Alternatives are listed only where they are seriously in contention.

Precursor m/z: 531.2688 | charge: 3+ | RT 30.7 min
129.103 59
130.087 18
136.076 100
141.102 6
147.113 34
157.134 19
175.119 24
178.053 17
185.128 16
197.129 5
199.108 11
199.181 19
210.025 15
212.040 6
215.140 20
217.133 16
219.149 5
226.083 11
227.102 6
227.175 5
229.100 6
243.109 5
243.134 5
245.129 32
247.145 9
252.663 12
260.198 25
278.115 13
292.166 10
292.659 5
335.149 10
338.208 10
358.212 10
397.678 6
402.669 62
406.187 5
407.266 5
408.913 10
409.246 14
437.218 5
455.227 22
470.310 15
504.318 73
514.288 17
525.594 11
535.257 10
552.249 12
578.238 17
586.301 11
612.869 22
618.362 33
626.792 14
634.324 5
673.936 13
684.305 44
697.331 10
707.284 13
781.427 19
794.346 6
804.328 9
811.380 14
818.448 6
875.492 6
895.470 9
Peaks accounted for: {"147.113": "y1 +K", "260.198": "y2 +L", "407.266": "y3 +F", "504.318": "y4 +P", "252.663": "y4 2+", "618.362": "y5 +N", "781.427": "y6 +Y", "895.470": "y7 +N", "292.166": "b2 +KY", "455.227": "b3 +Y", "697.331": "b5 +NQ", "811.380": "b6 +N", "406.187": "b6 2+", "129.103": "y1-H2O", "130.087": "y1-NH3", "437.218": "b3-H2O", "552.249": "b4-NH3", "794.346": "b6-NH3", "397.678": "b6-NH3 2+", "525.594": "precursor-NH3 3+", "358.212": "internal PFL", "136.076": "imm(Y)"}
Proposed peptide: KYYNQNYNPFLK (confidence 0.99)
Chemical formula: C76H106N18O20 | Calculated monoisotopic mass: 1590.7831 Da | Precursor mass error: +0.9 ppm | Matched intensity: 46% | Backbone bonds with an ion: 9 of 11 | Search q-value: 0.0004 | Measured neutral mass: 1590.785 Da | Residues the ladder does not order: K1-Y2, N4-Q5

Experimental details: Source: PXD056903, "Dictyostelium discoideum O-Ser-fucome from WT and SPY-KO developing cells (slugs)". This sample is of Dictyostelium discoideum origin. Anti-FOS antibody bead immunoprecipitation from CHAPS lysate, elution with methylfucoside in urea, reduction, alkylation, LysC/trypsin digestion, C18 cleanup; nanoLC 75 min gradient, Q Exactive Plus, stepped HCD, top 20. Conditions of this sample: strain: AX3; genotype: wild type; treatment: immunoprecipitation with anti-O-Ser-fucose antibody; extract: anti-FOS immunoprecipitate. Proteolysis: trypsin. Mass spectrometer Q Exactive Plus, fragmentation HCD.